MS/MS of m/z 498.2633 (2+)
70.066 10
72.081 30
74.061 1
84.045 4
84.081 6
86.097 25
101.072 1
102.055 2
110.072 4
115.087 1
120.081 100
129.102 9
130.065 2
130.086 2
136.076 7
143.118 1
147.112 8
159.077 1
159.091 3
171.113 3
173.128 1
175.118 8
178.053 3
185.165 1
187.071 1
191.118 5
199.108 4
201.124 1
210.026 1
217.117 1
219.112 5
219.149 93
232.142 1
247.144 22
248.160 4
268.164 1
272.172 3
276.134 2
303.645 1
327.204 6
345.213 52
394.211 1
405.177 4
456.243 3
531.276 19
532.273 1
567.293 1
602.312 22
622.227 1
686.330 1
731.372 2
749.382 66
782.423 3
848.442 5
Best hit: FVFAGEPTK
ID confidence: 0.99
Mods: none
Precursor mass error: -0.3 ppm
Explained intensity: 86%
Bond coverage: 7 of 8
Protein match: Methyltransferase type 11 (RAM_08200, A0A9R0NT32)
Measured neutral mass: 994.512 Da
Marked peaks:
70.07 → imm. P
72.08 → imm. V
74.06 → imm. T
84.05 → imm. E-H2O
84.08 → imm. K-NH3
102.06 → imm. E
120.08 → imm. F
129.10 → y(1)-H2O
130.09 → y(1)-NH3
147.11 → y(1)
159.08 → internal-GE-CO
171.11 → internal-PT-CO
187.07 → internal-GE
191.12 → internal-FA-CO
199.11 → internal-PT
219.11 → internal-FA
219.15 → a(2)
247.14 → b(2)
248.16 → y(2)
276.13 → internal-FAG
327.20 → y(3)-H2O
345.21 → y(3)
394.21 → b(3)
405.18 → internal-FAGE
456.24 → y(4)-H2O
531.28 → y(5)
602.31 → y(6)
731.37 → y(7)-H2O
749.38 → y(7)
848.44 → y(8)

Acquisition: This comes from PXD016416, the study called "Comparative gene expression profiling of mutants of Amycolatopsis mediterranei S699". Organism: Amycolatopsis mediterranei S699. Cells lysed in SDS/DTT buffer with heat-freeze cycles and bead beating, acetone/TCA precipitation, trypsin digestion (in-solution or in-gel), nanoLC C18 reversed-phase with data-dependent MS/MS on an Orbitrap. Sample conditions: material: cells. Digestion was done with trypsin. For these measurements the instrument was Q Exactive.